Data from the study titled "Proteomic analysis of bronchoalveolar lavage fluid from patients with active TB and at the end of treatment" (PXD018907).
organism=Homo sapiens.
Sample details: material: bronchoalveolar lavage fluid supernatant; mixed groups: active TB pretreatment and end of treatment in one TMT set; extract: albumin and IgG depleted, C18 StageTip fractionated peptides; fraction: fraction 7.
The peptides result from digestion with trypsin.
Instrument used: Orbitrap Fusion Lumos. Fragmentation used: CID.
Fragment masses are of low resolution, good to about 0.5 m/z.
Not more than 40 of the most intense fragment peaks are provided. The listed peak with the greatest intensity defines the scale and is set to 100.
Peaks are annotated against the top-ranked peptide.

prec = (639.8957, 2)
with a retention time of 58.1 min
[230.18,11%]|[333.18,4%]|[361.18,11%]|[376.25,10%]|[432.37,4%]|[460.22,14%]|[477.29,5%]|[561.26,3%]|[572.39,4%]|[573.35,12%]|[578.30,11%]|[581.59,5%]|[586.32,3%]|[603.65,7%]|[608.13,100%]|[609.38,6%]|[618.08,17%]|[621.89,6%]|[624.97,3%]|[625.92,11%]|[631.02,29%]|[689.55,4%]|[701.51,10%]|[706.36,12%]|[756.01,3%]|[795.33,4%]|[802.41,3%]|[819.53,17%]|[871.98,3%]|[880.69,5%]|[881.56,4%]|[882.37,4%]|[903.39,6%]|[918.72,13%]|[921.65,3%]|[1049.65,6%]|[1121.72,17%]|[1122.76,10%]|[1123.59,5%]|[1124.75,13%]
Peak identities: 333.18: a1, 361.18: b1, 376.25: y1, 432.37: a2, 460.22: b2, 477.29: y2, 561.26: y3-NH3, 573.35: b3, 578.30: y3, 631.02: prec-H2O(2+), 701.51: b4, 706.36: y4, 802.41: b5, 819.53: y5, 903.39: b6, 918.72: y6
Peptide: [+229.1629]-MVLQTTK[+229.1629]
Confidence: 99%
Alternative assignments: none
Molecular formula: C51[13C]8H105N11[15N]2O15S
Explained intensity: 39%
Bonds covered: 6 of 6
From protein: IgGFc-binding protein (FCGBP, Q9Y6R7)
Residues: 4952-4958
Species: Homo sapiens
Precursor neutral mass: 1277.777 Da
Termini: one end was not made by the enzyme
Stretches of unproven order: none